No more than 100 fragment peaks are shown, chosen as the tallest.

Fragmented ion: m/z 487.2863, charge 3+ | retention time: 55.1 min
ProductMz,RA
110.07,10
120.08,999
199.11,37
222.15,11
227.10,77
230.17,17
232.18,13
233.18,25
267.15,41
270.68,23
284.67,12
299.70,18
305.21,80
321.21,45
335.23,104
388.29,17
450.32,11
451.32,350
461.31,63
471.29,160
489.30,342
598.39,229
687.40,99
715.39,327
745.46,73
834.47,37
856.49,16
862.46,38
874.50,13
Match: (tmtpro)-PSPEFFK(tmtpro), almost certain, 99%
Chemical formula: C58[13C]14H108N10[15N]4O17
Theoretical neutral mass: 1458.8368 Da
Precursor error: +0.2 ppm
Intensity explained: 90%
Bond coverage: 5 of 6
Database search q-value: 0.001
From protein: Phospholysine phosphohistidine inorganic pyrophosphate phosphatase (LHPP, Q9H008)
Residues: 190-196
Protein's organism: Homo sapiens
Stretches of unproven order: P1-S2
Assignments: 120.08 (Imm-F); 199.11 (int PE-CO); 227.10 (int PE); 299.70 (y2^2+); 305.21 (intact tag); 451.32 (y1); 461.31 (a2); 471.29 (b2-H2O); 489.30 (b2); 598.39 (y2); 687.40 (a4); 715.39 (b4); 745.46 (y3); 834.47 (a5); 856.49 (y4-H2O); 862.46 (b5); 874.50 (y4)

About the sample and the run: The sample analysed here came from Homo sapiens. The sample: material: cells. Peptides were generated by digestion with trypsin. Fragmentation = HCD.